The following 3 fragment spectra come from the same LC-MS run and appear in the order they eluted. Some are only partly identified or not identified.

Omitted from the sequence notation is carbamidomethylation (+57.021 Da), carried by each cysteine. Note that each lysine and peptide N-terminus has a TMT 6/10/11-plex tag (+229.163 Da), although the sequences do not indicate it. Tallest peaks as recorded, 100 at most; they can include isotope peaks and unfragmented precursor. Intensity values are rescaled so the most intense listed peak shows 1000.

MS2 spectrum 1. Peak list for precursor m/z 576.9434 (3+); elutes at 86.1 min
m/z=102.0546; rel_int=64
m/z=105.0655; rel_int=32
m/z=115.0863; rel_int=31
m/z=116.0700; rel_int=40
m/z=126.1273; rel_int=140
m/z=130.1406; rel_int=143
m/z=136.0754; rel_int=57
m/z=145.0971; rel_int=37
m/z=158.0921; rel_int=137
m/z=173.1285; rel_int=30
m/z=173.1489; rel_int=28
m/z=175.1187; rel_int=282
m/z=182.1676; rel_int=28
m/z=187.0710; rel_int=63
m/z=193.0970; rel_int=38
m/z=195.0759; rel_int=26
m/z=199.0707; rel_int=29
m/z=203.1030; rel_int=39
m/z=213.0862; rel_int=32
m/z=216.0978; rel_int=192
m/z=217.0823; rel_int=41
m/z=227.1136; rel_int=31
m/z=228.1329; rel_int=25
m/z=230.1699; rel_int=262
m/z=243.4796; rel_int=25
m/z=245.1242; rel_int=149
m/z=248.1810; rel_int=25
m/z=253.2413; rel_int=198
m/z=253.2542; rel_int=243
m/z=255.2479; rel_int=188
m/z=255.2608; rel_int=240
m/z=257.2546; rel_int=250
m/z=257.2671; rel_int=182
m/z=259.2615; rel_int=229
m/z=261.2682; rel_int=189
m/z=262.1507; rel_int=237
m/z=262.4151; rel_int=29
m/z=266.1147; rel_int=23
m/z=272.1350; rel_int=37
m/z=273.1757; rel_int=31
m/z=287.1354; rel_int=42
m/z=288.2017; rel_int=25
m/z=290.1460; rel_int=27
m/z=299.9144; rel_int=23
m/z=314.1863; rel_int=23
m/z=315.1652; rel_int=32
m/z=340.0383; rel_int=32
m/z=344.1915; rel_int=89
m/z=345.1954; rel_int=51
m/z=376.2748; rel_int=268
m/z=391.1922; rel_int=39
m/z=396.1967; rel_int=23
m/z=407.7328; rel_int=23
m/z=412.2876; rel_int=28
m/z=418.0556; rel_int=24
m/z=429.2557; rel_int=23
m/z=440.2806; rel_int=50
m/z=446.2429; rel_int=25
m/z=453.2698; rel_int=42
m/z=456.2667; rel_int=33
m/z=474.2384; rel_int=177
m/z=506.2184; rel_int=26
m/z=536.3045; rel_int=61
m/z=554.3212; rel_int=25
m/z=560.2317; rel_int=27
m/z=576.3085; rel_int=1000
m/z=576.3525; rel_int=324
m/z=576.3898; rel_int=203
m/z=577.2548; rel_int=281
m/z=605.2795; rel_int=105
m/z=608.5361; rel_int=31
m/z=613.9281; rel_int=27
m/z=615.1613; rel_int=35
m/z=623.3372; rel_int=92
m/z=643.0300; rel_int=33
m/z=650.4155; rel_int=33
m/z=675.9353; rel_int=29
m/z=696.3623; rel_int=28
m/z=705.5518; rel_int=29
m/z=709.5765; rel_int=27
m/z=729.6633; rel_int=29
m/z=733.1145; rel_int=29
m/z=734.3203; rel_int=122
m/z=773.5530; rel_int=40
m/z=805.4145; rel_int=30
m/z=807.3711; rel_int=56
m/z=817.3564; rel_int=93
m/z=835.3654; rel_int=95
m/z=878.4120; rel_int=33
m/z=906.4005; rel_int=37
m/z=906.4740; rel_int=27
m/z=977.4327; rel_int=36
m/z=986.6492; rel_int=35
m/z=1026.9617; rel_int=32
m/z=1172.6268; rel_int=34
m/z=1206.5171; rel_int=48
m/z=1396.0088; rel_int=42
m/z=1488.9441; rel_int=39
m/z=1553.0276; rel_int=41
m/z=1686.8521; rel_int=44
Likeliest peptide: DEMETAAESCK
Estimated confidence: high
Peak annotations: 376.27 -> y1, 536.30 -> y2, 623.34 -> y3, 474.24 -> b2, 605.28 -> b3, 734.32 -> b4, 835.37 -> b5, 906.40 -> b6, 977.43 -> b7, 817.36 -> b5-H2O, 446.24 -> a2, 807.37 -> a5, 878.41 -> a6, 102.05 -> E immonium, 230.17 -> cleaved tag, 126.13 -> reporter, 130.14 -> reporter

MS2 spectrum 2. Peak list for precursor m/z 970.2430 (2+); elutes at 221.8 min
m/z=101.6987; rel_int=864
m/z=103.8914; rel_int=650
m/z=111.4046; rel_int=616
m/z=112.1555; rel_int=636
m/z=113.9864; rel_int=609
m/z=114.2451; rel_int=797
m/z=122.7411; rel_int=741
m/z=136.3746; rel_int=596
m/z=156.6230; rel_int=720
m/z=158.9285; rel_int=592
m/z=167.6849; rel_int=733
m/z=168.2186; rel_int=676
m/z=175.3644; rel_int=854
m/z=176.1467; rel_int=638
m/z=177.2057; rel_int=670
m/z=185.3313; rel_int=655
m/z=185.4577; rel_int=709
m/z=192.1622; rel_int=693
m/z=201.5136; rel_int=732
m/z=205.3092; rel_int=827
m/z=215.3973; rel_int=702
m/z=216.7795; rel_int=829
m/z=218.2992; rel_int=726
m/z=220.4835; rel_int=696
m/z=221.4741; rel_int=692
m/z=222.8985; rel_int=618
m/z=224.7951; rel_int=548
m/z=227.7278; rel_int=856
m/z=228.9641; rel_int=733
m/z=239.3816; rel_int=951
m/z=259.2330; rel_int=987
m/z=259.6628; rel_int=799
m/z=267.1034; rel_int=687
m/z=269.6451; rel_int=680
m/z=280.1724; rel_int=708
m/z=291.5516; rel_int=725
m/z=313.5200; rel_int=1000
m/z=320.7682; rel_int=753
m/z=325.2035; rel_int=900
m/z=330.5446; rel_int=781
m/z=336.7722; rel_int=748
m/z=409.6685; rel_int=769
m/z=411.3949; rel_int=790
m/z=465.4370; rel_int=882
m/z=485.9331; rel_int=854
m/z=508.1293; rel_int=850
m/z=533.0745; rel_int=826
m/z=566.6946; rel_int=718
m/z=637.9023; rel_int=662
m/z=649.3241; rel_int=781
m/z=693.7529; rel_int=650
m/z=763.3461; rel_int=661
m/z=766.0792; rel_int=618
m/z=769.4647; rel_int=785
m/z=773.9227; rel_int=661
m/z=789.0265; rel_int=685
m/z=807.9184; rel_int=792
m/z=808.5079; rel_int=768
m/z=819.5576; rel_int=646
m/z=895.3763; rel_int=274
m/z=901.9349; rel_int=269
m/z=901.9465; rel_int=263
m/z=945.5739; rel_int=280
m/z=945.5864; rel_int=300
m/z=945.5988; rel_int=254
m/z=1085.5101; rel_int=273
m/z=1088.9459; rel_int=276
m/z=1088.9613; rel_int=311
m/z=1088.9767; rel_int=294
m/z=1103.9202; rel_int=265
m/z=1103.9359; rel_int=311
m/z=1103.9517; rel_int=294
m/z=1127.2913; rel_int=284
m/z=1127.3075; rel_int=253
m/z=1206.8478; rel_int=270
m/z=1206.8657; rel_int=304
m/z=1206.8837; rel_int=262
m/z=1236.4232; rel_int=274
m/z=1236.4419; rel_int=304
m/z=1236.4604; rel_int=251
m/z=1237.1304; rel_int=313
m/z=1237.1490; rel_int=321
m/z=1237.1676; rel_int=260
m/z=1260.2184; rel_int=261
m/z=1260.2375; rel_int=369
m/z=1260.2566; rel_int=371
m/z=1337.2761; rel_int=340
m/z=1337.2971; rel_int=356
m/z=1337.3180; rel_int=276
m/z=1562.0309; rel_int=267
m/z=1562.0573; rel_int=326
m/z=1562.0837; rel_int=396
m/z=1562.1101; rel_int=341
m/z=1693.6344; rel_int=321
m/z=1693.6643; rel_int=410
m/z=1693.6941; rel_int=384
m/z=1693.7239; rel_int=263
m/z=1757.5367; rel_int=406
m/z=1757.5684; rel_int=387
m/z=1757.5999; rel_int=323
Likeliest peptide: unidentified

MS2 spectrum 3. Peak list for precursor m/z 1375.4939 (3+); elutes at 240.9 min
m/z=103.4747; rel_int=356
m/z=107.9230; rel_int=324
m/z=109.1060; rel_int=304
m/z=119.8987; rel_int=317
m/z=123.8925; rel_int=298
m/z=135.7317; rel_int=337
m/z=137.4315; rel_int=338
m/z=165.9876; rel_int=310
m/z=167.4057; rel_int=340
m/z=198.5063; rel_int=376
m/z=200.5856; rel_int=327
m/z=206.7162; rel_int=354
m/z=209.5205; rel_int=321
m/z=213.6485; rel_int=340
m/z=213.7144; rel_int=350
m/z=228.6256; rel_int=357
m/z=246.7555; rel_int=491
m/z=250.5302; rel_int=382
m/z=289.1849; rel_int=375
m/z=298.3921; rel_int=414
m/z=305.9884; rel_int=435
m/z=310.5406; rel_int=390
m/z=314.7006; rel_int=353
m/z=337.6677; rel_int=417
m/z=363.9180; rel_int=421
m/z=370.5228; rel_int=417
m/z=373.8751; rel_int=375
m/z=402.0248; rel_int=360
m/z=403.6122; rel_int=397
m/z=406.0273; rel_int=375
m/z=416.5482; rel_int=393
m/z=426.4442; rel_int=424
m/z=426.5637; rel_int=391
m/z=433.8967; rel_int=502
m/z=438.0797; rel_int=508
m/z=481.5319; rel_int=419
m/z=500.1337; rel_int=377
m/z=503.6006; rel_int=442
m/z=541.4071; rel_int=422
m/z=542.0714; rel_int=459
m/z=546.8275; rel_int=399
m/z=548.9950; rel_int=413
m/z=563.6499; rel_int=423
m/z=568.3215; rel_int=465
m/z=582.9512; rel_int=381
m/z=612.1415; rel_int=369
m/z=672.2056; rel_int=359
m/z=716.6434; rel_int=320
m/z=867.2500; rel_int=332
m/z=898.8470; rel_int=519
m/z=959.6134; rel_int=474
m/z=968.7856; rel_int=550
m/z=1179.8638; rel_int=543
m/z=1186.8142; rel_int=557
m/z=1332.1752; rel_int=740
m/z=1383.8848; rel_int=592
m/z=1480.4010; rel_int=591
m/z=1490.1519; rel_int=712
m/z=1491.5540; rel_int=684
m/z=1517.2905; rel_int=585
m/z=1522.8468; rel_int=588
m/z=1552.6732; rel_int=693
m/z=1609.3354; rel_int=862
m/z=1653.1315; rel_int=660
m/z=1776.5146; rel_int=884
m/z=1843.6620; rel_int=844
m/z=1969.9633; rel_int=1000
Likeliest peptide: unidentified

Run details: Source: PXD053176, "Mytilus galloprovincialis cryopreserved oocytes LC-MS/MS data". The sample material stems from Mytilus galloprovincialis. Experimental condition: material: oocytes; multiplexed conditions: seawater control, DMSO 1.5 M, ethylene glycol 1.5 M, each cryoprotectant with flash freezing or monitored slow freezing; fraction: 1. Digestion: trypsin. What were the spectra measured on? LTQ Orbitrap Elite.